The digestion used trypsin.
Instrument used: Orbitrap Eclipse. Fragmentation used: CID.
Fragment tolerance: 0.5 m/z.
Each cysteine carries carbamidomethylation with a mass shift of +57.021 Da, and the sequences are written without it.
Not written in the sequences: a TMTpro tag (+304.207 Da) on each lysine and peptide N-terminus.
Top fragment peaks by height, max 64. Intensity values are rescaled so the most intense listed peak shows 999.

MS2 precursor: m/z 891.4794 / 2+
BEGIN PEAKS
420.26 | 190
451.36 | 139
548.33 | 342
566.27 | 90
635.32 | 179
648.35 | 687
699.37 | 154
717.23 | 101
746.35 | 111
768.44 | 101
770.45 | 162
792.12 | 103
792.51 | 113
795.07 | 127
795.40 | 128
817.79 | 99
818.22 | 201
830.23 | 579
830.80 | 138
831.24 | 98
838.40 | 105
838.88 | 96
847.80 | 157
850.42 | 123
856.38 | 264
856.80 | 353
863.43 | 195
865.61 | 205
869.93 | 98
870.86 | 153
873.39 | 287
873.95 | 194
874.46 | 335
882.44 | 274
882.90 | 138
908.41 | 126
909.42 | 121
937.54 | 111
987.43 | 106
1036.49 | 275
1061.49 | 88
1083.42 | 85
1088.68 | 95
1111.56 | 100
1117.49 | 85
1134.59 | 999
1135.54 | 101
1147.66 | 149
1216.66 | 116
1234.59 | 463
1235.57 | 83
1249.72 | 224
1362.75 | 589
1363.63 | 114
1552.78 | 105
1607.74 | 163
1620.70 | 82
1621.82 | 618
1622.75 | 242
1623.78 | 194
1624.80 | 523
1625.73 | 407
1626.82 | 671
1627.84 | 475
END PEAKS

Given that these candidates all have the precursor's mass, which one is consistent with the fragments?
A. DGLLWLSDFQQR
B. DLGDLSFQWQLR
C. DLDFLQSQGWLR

C fits best.

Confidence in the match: very high
Assignments: y(6)+ at 746.35, y(7)+ at 874.46, y(8)+ at 987.43, y(9)+ at 1134.59, y(10)+ at 1249.72, y(11)+ at 1362.75, b(1)+ at 420.26, b(3)+ at 648.35, b(4)+ at 795.40, b(5)+ at 908.41, b(6)+ at 1036.49, b(11)+ at 1607.74, b(8)-NH3+ at 1234.59, prec-H2O++ at 882.44, y(9)+ 13C at 1135.54, b(8)-NH3+ 13C at 1235.57, y(11)+ 13C at 1363.63